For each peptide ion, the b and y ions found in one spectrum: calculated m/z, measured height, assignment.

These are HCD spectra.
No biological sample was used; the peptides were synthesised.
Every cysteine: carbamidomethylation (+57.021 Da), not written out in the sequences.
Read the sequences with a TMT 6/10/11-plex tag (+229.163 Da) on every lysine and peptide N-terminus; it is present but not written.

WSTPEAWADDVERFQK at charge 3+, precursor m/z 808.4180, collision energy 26
Ion at 376.276, int. 15 [y1] | Ion at 404.256, int. 36 [y4^2] | Ion at 416.250, int. 24 [b1] | Ion at 503.282, int. 11 [b2]
Ion at 504.334, int. 8 [y2] | Ion at 518.311, int. 86 [y6^2] | Ion at 575.825, int. 100 [y7^2] | Ion at 604.329, int. 25 [b3]
Ion at 633.338, int. 5 [y8^2] | Ion at 651.403, int. 11 [y3] | Ion at 668.857, int. 5 [y9^2] | Ion at 761.896, int. 9 [y10^2]
Ion at 797.415, int. 35 [y11^2] | Ion at 830.425, int. 17 [b5] | Ion at 886.926, int. 9 [b13^2] | Ion at 901.462, int. 14 [b6]
Ion at 910.462, int. 53 [y13^2] | Ion at 960.460, int. 6 [b14^2] | Ion at 960.986, int. 17 [y14^2] | Ion at 1004.502, int. 46 [y15^2]
Ion at 1024.489, int. 5 [b15^2] | Ion at 1087.541, int. 4 [b7] | Ion at 1158.578, int. 3 [b8] | Ion at 1273.605, int. 25 [b9]
Ion at 1388.632, int. 18 [b10] | Ion at 1616.743, int. 5 [b12]

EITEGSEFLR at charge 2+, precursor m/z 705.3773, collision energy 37
Ion at 175.119, int. 73 [y1] | Ion at 288.203, int. 8 [y2] | Ion at 326.177, int. 2 [y5^2] | Ion at 359.213, int. 77 [b1]
Ion at 435.271, int. 39 [y3] | Ion at 472.297, int. 35 [b2] | Ion at 564.314, int. 4 [y4] | Ion at 573.345, int. 26 [b3]
Ion at 651.346, int. 5 [y5] | Ion at 702.387, int. 36 [b4] | Ion at 708.367, int. 60 [y6] | Ion at 759.409, int. 29 [b5]
Ion at 837.410, int. 16 [y7] | Ion at 846.441, int. 38 [b6] | Ion at 938.458, int. 46 [y8] | Ion at 975.483, int. 100 [b7]
Ion at 1051.542, int. 58 [y9] | Ion at 1122.552, int. 38 [b8] | Ion at 1235.636, int. 20 [b9]

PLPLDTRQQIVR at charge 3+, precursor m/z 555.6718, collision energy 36
Ion at 175.119, int. 16 [y1] | Ion at 274.187, int. 2 [y2] | Ion at 387.271, int. 2 [y3] | Ion at 440.307, int. 18 [b2]
Ion at 450.772, int. 100 [y7^2] | Ion at 511.813, int. 1 [b7^2] | Ion at 515.330, int. 2 [y4] | Ion at 575.843, int. 1 [b8^2]
Ion at 613.354, int. 4 [y10^2] | Ion at 639.872, int. 6 [b9^2] | Ion at 643.389, int. 7 [y5] | Ion at 650.444, int. 3 [b4]
Ion at 696.414, int. 4 [b10^2] | Ion at 745.948, int. 5 [b11^2] | Ion at 765.471, int. 37 [b5] | Ion at 900.537, int. 1 [y7]

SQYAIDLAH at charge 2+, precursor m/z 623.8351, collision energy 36
Ion at 156.077, int. 100 [y1] | Ion at 227.114, int. 19 [y2] | Ion at 228.116, int. 1 [y4^2] | Ion at 317.202, int. 4 [b1]
Ion at 445.261, int. 10 [b2] | Ion at 455.225, int. 2 [y4] | Ion at 608.324, int. 16 [b3] | Ion at 679.361, int. 25 [b4]
Ion at 792.445, int. 7 [b5] | Ion at 907.472, int. 49 [b6] | Ion at 1020.556, int. 11 [b7] | Ion at 1091.593, int. 6 [b8]

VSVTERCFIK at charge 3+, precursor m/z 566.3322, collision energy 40
Ion at 329.239, int. 34 [b1] | Ion at 376.276, int. 100 [y1] | Ion at 416.271, int. 39 [b2] | Ion at 451.269, int. 18 [b6^2]
Ion at 476.784, int. 21 [y5^2] | Ion at 489.360, int. 61 [y2] | Ion at 515.339, int. 38 [b3] | Ion at 531.284, int. 6 [b7^2]
Ion at 541.305, int. 4 [y6^2] | Ion at 591.829, int. 9 [y7^2] | Ion at 604.818, int. 8 [b8^2] | Ion at 616.387, int. 33 [b4]
Ion at 636.428, int. 38 [y3] | Ion at 641.363, int. 5 [y8^2] | Ion at 661.360, int. 6 [b9^2] | Ion at 684.879, int. 27 [y9^2]
Ion at 745.429, int. 27 [b5] | Ion at 796.459, int. 37 [y4] | Ion at 901.530, int. 2 [b6] | Ion at 1321.714, int. 2 [b9]
Ion at 1368.751, int. 9 [y9]

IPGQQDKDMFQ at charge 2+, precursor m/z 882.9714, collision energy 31
Ion at 147.076, int. 3 [y1] | Ion at 294.145, int. 2 [y2] | Ion at 343.254, int. 100 [b1] | Ion at 497.328, int. 2 [b3]
Ion at 613.369, int. 4 [b7^2] | Ion at 625.387, int. 3 [b4] | Ion at 670.882, int. 37 [b8^2] | Ion at 711.848, int. 41 [y10^2]
Ion at 736.403, int. 12 [b9^2] | Ion at 753.446, int. 3 [b5] | Ion at 809.937, int. 23 [b10^2] | Ion at 868.473, int. 11 [b6]
Ion at 897.470, int. 21 [y5] | Ion at 1012.497, int. 5 [y6] | Ion at 1140.556, int. 4 [y7] | Ion at 1325.636, int. 4 [y9]
Ion at 1422.688, int. 80 [y10]

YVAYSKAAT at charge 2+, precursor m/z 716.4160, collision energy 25
Ion at 393.234, int. 28 [b1] | Ion at 492.302, int. 25 [b2] | Ion at 563.339, int. 14 [b3] | Ion at 585.850, int. 24 [b6^2]
Ion at 619.398, int. 4 [y4] | Ion at 621.368, int. 34 [b7^2] | Ion at 656.887, int. 100 [b8^2] | Ion at 706.430, int. 10 [y5]
Ion at 726.402, int. 9 [b4] | Ion at 813.434, int. 3 [b5] | Ion at 869.493, int. 10 [y6] | Ion at 940.530, int. 14 [y7]
Ion at 1039.599, int. 13 [y8]

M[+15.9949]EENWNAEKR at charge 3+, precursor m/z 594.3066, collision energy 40
Ion at 175.119, int. 86 [y1] | Ion at 266.692, int. 100 [y2^2] | Ion at 331.213, int. 7 [y3^2] | Ion at 366.732, int. 14 [y4^2]
Ion at 377.206, int. 5 [b1] | Ion at 423.753, int. 9 [y5^2] | Ion at 506.248, int. 7 [b2] | Ion at 516.793, int. 18 [y6^2]
Ion at 532.377, int. 21 [y2] | Ion at 573.815, int. 46 [y7^2] | Ion at 635.291, int. 7 [b3] | Ion at 638.336, int. 40 [y8^2]
Ion at 661.419, int. 5 [y3] | Ion at 702.857, int. 65 [y9^2] | Ion at 732.457, int. 12 [y4] | Ion at 749.334, int. 23 [b4]
Ion at 803.900, int. 4 [b9^2] | Ion at 846.500, int. 21 [y5] | Ion at 935.413, int. 2 [b5] | Ion at 1032.579, int. 11 [y6]
Ion at 1146.622, int. 9 [y7] | Ion at 1275.664, int. 4 [y8] | Ion at 1404.707, int. 32 [y9]

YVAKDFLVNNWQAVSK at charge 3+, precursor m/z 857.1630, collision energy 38
Ion at 376.276, int. 33 [y1] | Ion at 393.234, int. 24 [b1] | Ion at 460.802, int. 6 [b4^2] | Ion at 463.308, int. 73 [y2]
Ion at 492.302, int. 15 [b2] | Ion at 518.316, int. 100 [b5^2] | Ion at 562.376, int. 39 [y3] | Ion at 563.339, int. 7 [b3]
Ion at 591.850, int. 55 [b6^2] | Ion at 633.413, int. 58 [y4] | Ion at 648.392, int. 56 [b7^2] | Ion at 697.926, int. 28 [b8^2]
Ion at 754.948, int. 31 [b9^2] | Ion at 761.472, int. 27 [y5] | Ion at 811.969, int. 35 [b10^2] | Ion at 905.009, int. 8 [b11^2]
Ion at 920.597, int. 2 [b4] | Ion at 947.551, int. 9 [y6] | Ion at 969.038, int. 5 [b12^2] | Ion at 1004.556, int. 3 [b13^2]
Ion at 1035.624, int. 9 [b5] | Ion at 1039.594, int. 2 [y14^2] | Ion at 1061.594, int. 5 [y7] | Ion at 1089.128, int. 1 [y15^2]
Ion at 1175.637, int. 6 [y8] | Ion at 1182.692, int. 5 [b6] | Ion at 1274.705, int. 2 [y9] | Ion at 1295.776, int. 5 [b7]
Ion at 1394.845, int. 2 [b8] | Ion at 1508.888, int. 1 [b9]

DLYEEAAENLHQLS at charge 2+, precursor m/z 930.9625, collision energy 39
Ion at 106.050, int. 3 [y1] | Ion at 110.071, int. 100 [imm H] | Ion at 345.197, int. 43 [b1] | Ion at 347.193, int. 3 [y3]
Ion at 458.281, int. 27 [b2] | Ion at 484.251, int. 5 [y4] | Ion at 621.345, int. 28 [b3] | Ion at 750.387, int. 35 [b4]
Ion at 757.870, int. 4 [b11^2] | Ion at 821.899, int. 2 [b12^2] | Ion at 878.441, int. 3 [b13^2] | Ion at 879.430, int. 59 [b5]
Ion at 950.467, int. 47 [b6] | Ion at 1021.504, int. 29 [b7] | Ion at 1150.547, int. 23 [b8] | Ion at 1264.589, int. 29 [b9]
Ion at 1377.674, int. 8 [b10]

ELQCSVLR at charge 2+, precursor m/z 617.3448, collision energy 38
Ion at 175.119, int. 100 [y1] | Ion at 288.203, int. 8 [y2] | Ion at 359.213, int. 43 [b1] | Ion at 387.271, int. 4 [y3]
Ion at 472.297, int. 20 [b2] | Ion at 474.303, int. 7 [y4] | Ion at 600.355, int. 23 [b3] | Ion at 634.334, int. 7 [y5]
Ion at 760.386, int. 10 [b4] | Ion at 762.393, int. 8 [y6] | Ion at 847.418, int. 22 [b5] | Ion at 875.477, int. 16 [y7]
Ion at 946.487, int. 15 [b6] | Ion at 1059.571, int. 7 [b7]

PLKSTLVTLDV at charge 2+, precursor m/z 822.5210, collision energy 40
Ion at 118.086, int. 2 [y1] | Ion at 233.113, int. 10 [y2] | Ion at 440.307, int. 8 [b2] | Ion at 493.326, int. 88 [b5^2]
Ion at 549.868, int. 100 [b6^2] | Ion at 599.402, int. 60 [b7^2] | Ion at 649.926, int. 32 [b8^2] | Ion at 706.468, int. 3 [b9^2]
Ion at 763.982, int. 15 [b10^2] | Ion at 797.565, int. 5 [b3] | Ion at 884.597, int. 3 [b4] | Ion at 985.645, int. 7 [b5]
Ion at 1098.729, int. 8 [b6] | Ion at 1197.797, int. 3 [b7] | Ion at 1298.845, int. 2 [b8]

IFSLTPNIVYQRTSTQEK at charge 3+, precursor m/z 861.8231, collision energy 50
Ion at 343.254, int. 100 [b1] | Ion at 376.276, int. 33 [y1] | Ion at 490.323, int. 63 [b2] | Ion at 505.318, int. 15 [y2]
Ion at 577.355, int. 92 [b3] | Ion at 633.377, int. 7 [y3] | Ion at 690.439, int. 40 [b4] | Ion at 734.425, int. 7 [y4]
Ion at 791.486, int. 40 [b5] | Ion at 821.457, int. 7 [y5] | Ion at 922.504, int. 7 [y6] | Ion at 1002.582, int. 12 [b7]
Ion at 1115.666, int. 1 [b8] | Ion at 1468.796, int. 1 [y10]

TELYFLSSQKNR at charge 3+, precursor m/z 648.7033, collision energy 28
Ion at 175.119, int. 71 [y1] | Ion at 289.162, int. 14 [y2] | Ion at 331.218, int. 39 [b1] | Ion at 387.743, int. 14 [y4^2]
Ion at 431.259, int. 14 [y5^2] | Ion at 460.260, int. 71 [b2] | Ion at 474.775, int. 21 [y6^2] | Ion at 531.317, int. 11 [y7^2]
Ion at 573.345, int. 71 [b3] | Ion at 604.851, int. 25 [y8^2] | Ion at 686.383, int. 25 [y9^2] | Ion at 736.408, int. 100 [b4]
Ion at 742.925, int. 32 [y10^2] | Ion at 807.446, int. 25 [y11^2] | Ion at 828.474, int. 14 [b10^2] | Ion at 861.510, int. 14 [y5]
Ion at 883.476, int. 64 [b5] | Ion at 885.496, int. 54 [b11^2] | Ion at 948.542, int. 14 [y6] | Ion at 996.560, int. 14 [b6]
Ion at 1170.624, int. 7 [b8]